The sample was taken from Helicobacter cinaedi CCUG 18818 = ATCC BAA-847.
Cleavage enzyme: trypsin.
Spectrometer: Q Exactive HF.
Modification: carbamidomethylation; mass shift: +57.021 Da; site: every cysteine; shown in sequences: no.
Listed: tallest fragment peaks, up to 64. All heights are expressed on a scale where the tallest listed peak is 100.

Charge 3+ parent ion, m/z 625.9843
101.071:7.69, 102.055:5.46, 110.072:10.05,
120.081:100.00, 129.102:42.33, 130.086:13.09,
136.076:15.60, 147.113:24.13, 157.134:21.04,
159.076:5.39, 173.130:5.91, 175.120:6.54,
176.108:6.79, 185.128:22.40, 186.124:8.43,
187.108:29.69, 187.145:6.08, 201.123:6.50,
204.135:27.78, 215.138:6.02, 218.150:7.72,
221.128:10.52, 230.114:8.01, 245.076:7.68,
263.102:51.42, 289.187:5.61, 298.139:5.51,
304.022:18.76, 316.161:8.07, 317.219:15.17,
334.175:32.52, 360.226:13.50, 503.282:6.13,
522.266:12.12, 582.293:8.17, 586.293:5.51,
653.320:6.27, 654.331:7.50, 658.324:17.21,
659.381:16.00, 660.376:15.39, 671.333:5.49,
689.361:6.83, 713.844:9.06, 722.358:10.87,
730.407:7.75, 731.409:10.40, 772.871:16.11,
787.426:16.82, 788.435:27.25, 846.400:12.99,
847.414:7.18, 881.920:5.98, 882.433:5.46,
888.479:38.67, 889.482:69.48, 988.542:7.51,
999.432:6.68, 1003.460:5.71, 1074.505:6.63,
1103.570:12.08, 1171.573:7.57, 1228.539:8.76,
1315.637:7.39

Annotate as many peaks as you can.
[(120.081, "imm F"), (129.102, "y1-H2O"), (187.108, "y2-NH3"), (204.135, "y2"), (147.113, "y1"), (185.128, "b2"), (157.134, "a2"), (658.324, "y12^2"), (772.871, "y14^2"), (317.219, "y3"), (130.086, "y1-NH3"), (846.400, "y15^2"), (722.358, "y13^2"), (713.844, "y13-NH3^2"), (186.124, "y2-H2O"), (101.071, "imm Q"), (1171.573, "y10"), (1315.637, "y12"), (689.361, "y6"), (503.282, "y5"), (881.920, "y16^2"), (586.293, "y10^2"), (102.055, "imm E")]

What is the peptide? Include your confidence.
{"IAFTQGSPNRDWGEIGK": 0.99}

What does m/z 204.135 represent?
The peak at m/z 204.135 is the ion y2, which here means the last 2 residues (GK), charge 1+.

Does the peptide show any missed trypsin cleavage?
The enzyme failed to cut after R10, giving a count of 1.

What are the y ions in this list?
y1, y2, y3, y5, y6, y10, y12, y13, y14, y15 and y16.

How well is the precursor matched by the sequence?
Expected m/z 625.9831; deviation +1.9 ppm.